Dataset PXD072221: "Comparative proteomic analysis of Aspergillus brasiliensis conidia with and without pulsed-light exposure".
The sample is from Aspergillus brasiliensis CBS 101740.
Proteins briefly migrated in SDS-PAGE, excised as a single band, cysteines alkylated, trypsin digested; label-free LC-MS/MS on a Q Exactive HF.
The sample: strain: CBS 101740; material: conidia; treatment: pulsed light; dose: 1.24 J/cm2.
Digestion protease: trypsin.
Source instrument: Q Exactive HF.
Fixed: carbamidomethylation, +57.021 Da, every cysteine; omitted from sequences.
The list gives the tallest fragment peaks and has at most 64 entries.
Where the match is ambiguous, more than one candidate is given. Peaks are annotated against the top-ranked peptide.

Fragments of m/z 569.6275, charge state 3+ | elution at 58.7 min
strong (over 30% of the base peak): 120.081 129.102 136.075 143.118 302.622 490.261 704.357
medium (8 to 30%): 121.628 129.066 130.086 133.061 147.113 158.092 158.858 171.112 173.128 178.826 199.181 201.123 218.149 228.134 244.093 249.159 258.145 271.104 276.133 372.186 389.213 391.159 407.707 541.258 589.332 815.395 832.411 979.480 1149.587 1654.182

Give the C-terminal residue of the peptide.
That is lysine (K).

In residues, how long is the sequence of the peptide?
Length: 17 residues.

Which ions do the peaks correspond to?
y1 (147.113), y2 (218.149), y4 (389.213), y5 (490.261), y6 (589.332), y7 (704.357), y8 (832.411), y9 (979.480), y11 (1149.587), b2 (171.112), b4 (372.186), y1-H2O (129.102), y1-NH3 (130.086), y2-NH3 (201.123), y8-NH3 (815.395), y8-H2O^2 (407.707), b6-NH3 (541.258), a2 (143.118), IN internal (228.134), QD internal (244.093), SVA internal (258.145), FQ internal (276.133), FQD internal (391.159), imm(F) (120.081)

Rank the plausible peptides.
GINSSVAVFQDVTGNAK
How sure: 99%

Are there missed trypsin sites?
None present.

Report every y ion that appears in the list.
y1, y2, y4, y5, y6, y7, y8, y9 and y11.

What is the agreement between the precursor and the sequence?
Theory gives m/z 569.6284; the error is then -1.7 ppm.

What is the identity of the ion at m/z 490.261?
The peak at m/z 490.261 is y5: the last 5 residues (TGNAK), charge 1+.